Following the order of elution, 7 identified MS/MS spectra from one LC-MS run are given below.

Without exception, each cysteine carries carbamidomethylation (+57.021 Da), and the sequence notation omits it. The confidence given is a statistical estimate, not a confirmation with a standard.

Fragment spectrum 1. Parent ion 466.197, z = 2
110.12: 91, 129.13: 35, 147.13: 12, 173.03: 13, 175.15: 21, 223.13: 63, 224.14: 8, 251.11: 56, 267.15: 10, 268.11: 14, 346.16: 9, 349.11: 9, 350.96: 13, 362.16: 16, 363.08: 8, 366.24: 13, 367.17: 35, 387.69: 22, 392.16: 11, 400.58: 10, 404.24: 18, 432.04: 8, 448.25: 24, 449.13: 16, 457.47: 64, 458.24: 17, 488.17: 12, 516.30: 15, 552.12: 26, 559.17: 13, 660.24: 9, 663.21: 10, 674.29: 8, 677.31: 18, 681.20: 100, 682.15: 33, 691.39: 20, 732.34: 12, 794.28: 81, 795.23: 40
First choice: HLECGCR
ID confidence: 0.99
Intensity explained: 51%; Protein's organism: Mus musculus; Neutral mass: 930.379 Da
Ions assigned: 175.15 is y1 +R; 392.16 is y3 +GC; 552.12 is y4 +C; 681.20 is y5 +E; 794.28 is y6 +L; 251.11 is b2 +HL; 663.21 is y5-H2O; 362.16 is b3-H2O; 223.13 is a2; 457.47 is p-H2O^2; 682.15 is y5 isotope; 795.23 is y6 isotope

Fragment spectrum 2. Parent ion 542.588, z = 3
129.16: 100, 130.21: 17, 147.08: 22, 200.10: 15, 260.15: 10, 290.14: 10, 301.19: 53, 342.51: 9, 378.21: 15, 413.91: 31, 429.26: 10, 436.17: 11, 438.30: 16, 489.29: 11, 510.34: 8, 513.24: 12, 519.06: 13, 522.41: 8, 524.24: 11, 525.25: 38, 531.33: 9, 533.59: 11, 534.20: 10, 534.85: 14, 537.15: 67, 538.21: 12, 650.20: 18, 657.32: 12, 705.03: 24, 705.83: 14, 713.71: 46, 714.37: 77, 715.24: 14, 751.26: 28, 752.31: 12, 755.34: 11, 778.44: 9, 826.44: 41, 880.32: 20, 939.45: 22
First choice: AKCEEKETLTCEK
ID confidence: 0.99
Intensity explained: 33%; Neutral mass: 1624.742 Da
Ions assigned: 147.08 is y1 +K; 436.17 is y3 +CE; 537.15 is y4 +T; 650.20 is y5 +L; 751.26 is y6 +T; 880.32 is y7 +E; 713.71 is y11^2; 200.10 is b2 +AK; 438.30 is b7^2; 429.26 is b7-H2O^2; 519.06 is y12^3 or y4-H2O; 538.21 is y4 isotope; 752.31 is y6 isotope

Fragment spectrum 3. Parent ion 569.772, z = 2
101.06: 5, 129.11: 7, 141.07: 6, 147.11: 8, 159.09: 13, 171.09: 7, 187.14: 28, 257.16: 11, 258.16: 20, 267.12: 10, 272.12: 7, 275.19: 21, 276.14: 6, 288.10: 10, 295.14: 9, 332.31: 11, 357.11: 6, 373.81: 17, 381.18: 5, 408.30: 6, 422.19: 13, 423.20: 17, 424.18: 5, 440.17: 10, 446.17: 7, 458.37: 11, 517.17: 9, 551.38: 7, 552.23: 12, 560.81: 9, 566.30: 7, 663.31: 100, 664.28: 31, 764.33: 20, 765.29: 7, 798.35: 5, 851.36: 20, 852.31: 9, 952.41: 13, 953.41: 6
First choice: GETSTPGGAYAK
ID confidence: 0.99
Intensity explained: 62%; Protein's organism: Mus musculus; Neutral mass: 1137.529 Da
Ions assigned: 147.11 is y1 +K; 381.18 is y3 +YA; 566.30 is y6 +GGA; 663.31 is y7 +P; 332.31 is y7^2; 764.33 is y8 +T; 851.36 is y9 +S; 952.41 is y10 +T; 187.14 is b2 +GE; 288.10 is b3 +T; 129.11 is y1-H2O; 373.81 is y8-H2O^2; 357.11 is b4-H2O; 159.09 is a2; 560.81 is p-H2O^2; 664.28 is y7 isotope; 765.29 is y8 isotope; 852.31 is y9 isotope; 953.41 is y10 isotope

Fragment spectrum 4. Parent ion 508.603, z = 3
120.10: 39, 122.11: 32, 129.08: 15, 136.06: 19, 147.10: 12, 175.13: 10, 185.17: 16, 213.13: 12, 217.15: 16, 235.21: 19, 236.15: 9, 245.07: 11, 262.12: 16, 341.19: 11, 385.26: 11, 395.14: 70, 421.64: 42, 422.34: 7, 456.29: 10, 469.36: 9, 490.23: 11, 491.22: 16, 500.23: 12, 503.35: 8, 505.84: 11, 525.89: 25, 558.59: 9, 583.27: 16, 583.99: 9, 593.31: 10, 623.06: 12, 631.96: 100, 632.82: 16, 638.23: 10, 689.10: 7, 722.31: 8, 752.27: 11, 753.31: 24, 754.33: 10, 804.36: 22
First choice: FNPDLSKEHAPIR
ID confidence: 0.99
Intensity explained: 44%; Protein's organism: Mus musculus; Neutral mass: 1522.787 Da
Ions assigned: 175.13 is y1 +R; 385.26 is y3 +PI; 456.29 is y4 +A; 593.31 is y5 +H; 722.31 is y6 +E; 469.36 is y8^2 +SK; 583.27 is y10^2 +DL; 631.96 is y11^2 +P; 421.64 is y11^3; 689.10 is y12^2 +N; 262.12 is b2 +FN; 245.07 is b2-NH3; 341.19 is b3-H2O; 525.89 is y9^2 or b9-H2O^2; 120.10 is immonium F

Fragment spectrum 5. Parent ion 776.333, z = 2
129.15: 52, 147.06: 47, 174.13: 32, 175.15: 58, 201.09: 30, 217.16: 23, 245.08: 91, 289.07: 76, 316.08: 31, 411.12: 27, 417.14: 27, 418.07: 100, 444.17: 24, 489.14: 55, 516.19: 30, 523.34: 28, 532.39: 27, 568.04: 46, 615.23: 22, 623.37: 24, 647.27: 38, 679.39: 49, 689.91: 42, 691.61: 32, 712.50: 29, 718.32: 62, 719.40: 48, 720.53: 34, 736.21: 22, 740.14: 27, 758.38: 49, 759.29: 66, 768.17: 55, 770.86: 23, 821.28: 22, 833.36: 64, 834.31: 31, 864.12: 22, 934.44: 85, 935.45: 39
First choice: [Acetyl]-MDEAETDATENKR
ID confidence: 0.99
Intensity explained: 48%; Protein's organism: Mus musculus; Neutral mass: 1550.651 Da
Ions assigned: 175.15 is y1 +R; 417.14 is y3 +NK; 647.27 is y5 +TE; 718.32 is y6 +A; 833.36 is y7 +D; 934.44 is y8 +T; 532.39 is y9^2 +E; 568.04 is y10^2 +A; 689.91 is y12^2 +DE; 174.13 is b1 +[Acetyl]-M; 289.07 is b2 +D; 418.07 is b3 +E; 489.14 is b4 +A; 523.34 is y9-H2O^2; 623.37 is y11-H2O^2; 935.45 is y8 isotope

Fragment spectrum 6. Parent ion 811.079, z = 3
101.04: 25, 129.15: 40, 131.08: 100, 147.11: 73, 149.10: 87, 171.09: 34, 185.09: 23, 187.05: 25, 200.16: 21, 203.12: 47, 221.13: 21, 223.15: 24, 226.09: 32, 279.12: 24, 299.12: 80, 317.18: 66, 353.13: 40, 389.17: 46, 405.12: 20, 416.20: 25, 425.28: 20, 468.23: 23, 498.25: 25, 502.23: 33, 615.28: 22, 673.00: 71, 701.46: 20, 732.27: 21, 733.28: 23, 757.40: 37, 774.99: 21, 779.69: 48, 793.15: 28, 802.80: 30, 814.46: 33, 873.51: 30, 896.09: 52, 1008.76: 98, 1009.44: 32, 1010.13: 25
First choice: STQVPQYLLAAGFSHVACTQPR
ID confidence: 0.90
Intensity explained: 35%; Protein's organism: Mus musculus; Neutral mass: 2430.215 Da
Ions assigned: 732.27 is y6; 701.46 is y13^2; 468.23 is y13^3; 814.46 is y15^2 +LL; 896.09 is y16^2 +Y; 1008.76 is y18^2 +PQ; 673.00 is y18^3; 317.18 is b3 +STQ; 416.20 is b4 +V; 615.28 is b12^2; 171.09 is b2-H2O; 299.12 is b3-H2O

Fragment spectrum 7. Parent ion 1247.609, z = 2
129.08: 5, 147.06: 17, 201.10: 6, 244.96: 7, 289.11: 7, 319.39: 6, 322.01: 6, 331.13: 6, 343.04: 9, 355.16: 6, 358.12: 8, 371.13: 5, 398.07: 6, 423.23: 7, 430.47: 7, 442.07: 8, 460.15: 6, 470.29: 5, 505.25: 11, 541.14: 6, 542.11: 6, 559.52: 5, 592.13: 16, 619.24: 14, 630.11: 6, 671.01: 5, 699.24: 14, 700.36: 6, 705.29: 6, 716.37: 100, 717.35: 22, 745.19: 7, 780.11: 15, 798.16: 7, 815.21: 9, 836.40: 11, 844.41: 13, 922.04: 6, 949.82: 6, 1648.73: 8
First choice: LSCQPM[Oxidation]LSVDDFQLQPPVTFR
ID confidence: 0.90
Intensity explained: 52%; Protein's organism: Mus musculus; Neutral mass: 2493.203 Da
Ions assigned: 322.01 is y2 +FR; 423.23 is y3 +T; 619.24 is y5 +PV; 716.37 is y6 +P; 844.41 is y7 +Q; 1648.73 is y14; 201.10 is b2 +LS; 505.25 is y4-NH3; 699.24 is y6-NH3; 343.04 is b3-H2O; 705.29 is a6; 700.36 is y6-NH3 isotope; 717.35 is y6 isotope

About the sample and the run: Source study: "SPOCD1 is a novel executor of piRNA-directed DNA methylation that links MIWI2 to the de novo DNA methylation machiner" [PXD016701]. Sample organism: Mus musculus. Conditions of this sample: material: foetal testis; time: embryonic day 16.5; genotype: Spocd1 HA-tagged (Spocd1HA/+); treatment: benzonase; extract: anti-HA immunoprecipitation. Digestion enzyme: trypsin. MS2 spectra: HCD, acquired on Orbitrap Fusion Lumos. Expect fragment mass errors of up to 0.5 m/z.